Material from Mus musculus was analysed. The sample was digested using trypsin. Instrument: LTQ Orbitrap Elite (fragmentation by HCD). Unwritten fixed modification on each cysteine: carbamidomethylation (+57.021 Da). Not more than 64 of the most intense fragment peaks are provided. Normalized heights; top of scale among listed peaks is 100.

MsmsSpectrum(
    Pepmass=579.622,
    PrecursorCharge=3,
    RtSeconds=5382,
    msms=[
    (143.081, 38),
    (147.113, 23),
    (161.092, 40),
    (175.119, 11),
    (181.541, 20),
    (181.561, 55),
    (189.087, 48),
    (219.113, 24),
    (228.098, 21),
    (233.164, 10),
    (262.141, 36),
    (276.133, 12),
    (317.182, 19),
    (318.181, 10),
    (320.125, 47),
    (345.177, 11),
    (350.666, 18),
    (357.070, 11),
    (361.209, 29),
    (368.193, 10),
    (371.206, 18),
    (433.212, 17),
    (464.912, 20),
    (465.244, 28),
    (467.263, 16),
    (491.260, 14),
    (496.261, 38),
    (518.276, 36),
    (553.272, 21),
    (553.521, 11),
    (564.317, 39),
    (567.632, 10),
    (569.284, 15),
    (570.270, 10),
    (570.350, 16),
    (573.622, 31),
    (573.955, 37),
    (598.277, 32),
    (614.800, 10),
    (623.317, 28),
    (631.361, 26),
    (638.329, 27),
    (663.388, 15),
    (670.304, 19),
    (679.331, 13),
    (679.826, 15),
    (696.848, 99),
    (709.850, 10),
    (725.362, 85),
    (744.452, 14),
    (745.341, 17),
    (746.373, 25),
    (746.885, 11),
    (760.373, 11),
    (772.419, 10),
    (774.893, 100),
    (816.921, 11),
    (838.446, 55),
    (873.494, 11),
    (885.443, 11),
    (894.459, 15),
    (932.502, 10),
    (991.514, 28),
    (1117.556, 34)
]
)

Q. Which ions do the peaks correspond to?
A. 147.113 (y1), 371.206 (y3), 518.276 (y4), 631.361 (y5), 744.452 (y6), 873.494 (y7), 1117.556 (y9), 623.317 (y10(2+)), 696.848 (y11(2+)), 746.373 (y12(2+)), 774.893 (y13(2+)), 189.087 (b2), 345.177 (b4), 614.800 (y10-NH3(2+)), 228.098 (b3-H2O), 161.092 (a2), 317.182 (a4), 573.622 (p-H2O(3+)), 573.955 (p-NH3(3+))

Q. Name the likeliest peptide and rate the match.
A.
1. STGVFQDEELLFSHK, probability 99%